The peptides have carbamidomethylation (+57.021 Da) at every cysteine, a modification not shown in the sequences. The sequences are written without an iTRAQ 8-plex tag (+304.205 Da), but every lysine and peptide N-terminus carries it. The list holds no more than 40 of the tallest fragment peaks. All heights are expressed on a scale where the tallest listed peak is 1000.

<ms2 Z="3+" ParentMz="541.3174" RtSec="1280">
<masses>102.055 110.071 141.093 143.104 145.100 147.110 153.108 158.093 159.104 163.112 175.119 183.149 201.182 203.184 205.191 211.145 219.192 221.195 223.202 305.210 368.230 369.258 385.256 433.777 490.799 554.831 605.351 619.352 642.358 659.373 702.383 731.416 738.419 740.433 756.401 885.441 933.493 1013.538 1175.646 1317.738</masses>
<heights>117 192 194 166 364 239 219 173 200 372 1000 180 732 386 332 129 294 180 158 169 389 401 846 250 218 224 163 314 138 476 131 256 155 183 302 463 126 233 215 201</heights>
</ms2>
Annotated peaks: 102.06 -> immonium E | 158.09 -> y1-NH3 | 175.12 -> y1 | 183.15 -> int. PL-CO | 211.15 -> int. PL | 305.21 -> intact tag | 368.23 -> y3-NH3 | 369.26 -> b1++ | 385.26 -> y3 | 433.78 -> b2++ | 490.80 -> b3++ | 554.83 -> b4++ | 619.35 -> b5++ | 642.36 -> y5 | 659.37 -> b6-NH3++ | 756.40 -> y6 | 885.44 -> y7 | 1317.74 -> b6-NH3
Match: KENQEPLR
Assignment confidence: almost certain
Modifications: only the fixed ones; Chemical formula: C56[13C]14H120N20[15N]2O21; Calculated mass: 1620.9409 Da; Precursor error: -6.5 ppm; Share of listed intensity explained: 52%; Source protein: Nestin (NES, A0A452G757); Organism: Capra hircus; Precursor neutral mass: 1620.930 Da; Termini: one end was not made by the enzyme; Order taken from the database: P6-L7

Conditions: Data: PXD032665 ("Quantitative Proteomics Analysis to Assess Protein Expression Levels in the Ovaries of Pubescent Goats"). Sample organism: Capra hircus. The sample: strain: Anhui white goat; material: ovary; itraq mix: prepubertal and pubertal ovaries. Digested with trypsin. Acquired on Q Exactive HF.